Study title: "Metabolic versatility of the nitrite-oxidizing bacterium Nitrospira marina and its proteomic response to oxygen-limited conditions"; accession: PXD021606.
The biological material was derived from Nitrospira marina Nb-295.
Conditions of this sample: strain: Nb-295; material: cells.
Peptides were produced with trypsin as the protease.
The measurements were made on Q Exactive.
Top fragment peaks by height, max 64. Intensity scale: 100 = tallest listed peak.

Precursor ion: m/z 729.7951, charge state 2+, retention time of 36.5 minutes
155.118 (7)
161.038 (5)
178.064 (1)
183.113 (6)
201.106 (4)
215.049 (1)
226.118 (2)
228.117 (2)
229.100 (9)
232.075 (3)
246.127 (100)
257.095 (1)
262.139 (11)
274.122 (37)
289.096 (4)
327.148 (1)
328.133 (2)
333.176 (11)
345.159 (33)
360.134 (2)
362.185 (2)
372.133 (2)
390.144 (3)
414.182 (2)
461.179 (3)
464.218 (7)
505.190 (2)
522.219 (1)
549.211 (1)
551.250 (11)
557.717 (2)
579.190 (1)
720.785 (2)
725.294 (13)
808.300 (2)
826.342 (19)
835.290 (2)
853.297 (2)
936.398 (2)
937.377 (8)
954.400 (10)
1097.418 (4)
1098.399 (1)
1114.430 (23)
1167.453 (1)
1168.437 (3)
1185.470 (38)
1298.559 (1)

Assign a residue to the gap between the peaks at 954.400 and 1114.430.
They sit 160.030 apart, and that matches cysteine (C) with carbamidomethylation (residue mass 160.031).

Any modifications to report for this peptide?
Affirmative: carbamidomethylation on C1, carbamidomethylation on C4 and propionamide on C7.

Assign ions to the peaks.
262.139	y2
333.176	y3
464.218	y4
551.250	y5
725.294	y6
826.342	y7
954.400	y8
1114.430	y9
557.717	y9 2+
1185.470	y10
1298.559	y11
274.122	b2
345.159	b3
505.190	b4
936.398	y8-H2O
937.377	y8-NH3
549.211	y9-NH3 2+
1167.453	y10-H2O
1168.437	y10-NH3
327.148	b3-H2O
246.127	a2
720.785	precursor-H2O 2+
232.075	internal AC(cam)
289.096	internal C(cam)Q
360.134	internal AC(cam)Q
372.133	internal C(cam)QT-H2O
390.144	internal C(cam)QT
461.179	internal AC(cam)QT

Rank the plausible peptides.
- C(cam)LAC(cam)QTC(pam)SMADK [90%]

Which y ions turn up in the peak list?
y2, y3, y4, y5, y6, y7, y8, y9, y10 and y11.